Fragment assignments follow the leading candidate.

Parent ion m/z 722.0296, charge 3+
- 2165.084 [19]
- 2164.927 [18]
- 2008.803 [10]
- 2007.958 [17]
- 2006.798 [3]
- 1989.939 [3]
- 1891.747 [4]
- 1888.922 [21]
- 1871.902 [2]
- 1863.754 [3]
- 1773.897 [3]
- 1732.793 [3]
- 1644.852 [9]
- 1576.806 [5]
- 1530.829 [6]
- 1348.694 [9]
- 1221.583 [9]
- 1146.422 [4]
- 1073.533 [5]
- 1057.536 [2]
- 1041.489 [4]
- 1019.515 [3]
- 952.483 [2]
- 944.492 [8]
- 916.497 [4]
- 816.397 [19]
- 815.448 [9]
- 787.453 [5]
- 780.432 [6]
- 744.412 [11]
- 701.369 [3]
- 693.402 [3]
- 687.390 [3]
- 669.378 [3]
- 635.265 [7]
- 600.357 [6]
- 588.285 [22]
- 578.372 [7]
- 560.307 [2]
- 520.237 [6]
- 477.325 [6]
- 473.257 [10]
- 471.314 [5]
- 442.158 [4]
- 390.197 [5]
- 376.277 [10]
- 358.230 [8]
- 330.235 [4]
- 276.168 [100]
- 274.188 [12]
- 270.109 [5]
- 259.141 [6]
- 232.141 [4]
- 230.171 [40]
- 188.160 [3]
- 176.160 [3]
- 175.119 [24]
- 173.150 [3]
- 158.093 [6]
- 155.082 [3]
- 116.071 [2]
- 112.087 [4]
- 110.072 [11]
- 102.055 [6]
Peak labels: 102.055 = immonium E, 112.087 = immonium R-NH3, 158.093 = y1-NH3, 175.119 = y1, 230.171 = cleaved tag, 259.141 = y2-NH3, 276.168 = y2, 330.235 = a1, 358.230 = b1, 473.257 = b2, 520.237 = y4, 588.285 = b3, 635.265 = y5, 701.369 = b4, 816.397 = b5, 1057.536 = b7, 1348.694 = y9, 1576.806 = y11, 1644.852 = b10, 1773.897 = b11, 1871.902 = b12-NH3, 1888.922 = b12
Candidates, best first: {"[TMT6plex]-QDDIDLQK[TMT6plex]DDEDTR": "99%"}
Mods: a TMT 6/10/11-plex tag on the N-terminus and a TMT 6/10/11-plex tag on K8; Molecular formula: C83[13C]8H148N22[15N]2O36; Error: -1.3 ppm; Matched intensity: 55%; Species: Homo sapiens; Measured neutral mass: 2163.067 Da

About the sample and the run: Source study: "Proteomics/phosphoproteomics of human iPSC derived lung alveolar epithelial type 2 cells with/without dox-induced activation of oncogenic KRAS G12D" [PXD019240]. Organism of origin: Homo sapiens. Experimental condition: strain: iPSC line with NKX2-1 GFP and SFTPC tdTomato reporters; material: iPSC-derived alveolar epithelial type 2 cells; genotype: doxycycline-inducible KRAS G12D in AAVS1; extract: whole proteome; tmt mix: doxycycline vs vehicle. Protein digestion was performed with trypsin. What were the spectra measured on? Q Exactive HF-X. The software merged each recognised isotope cluster into one peak at charge 1.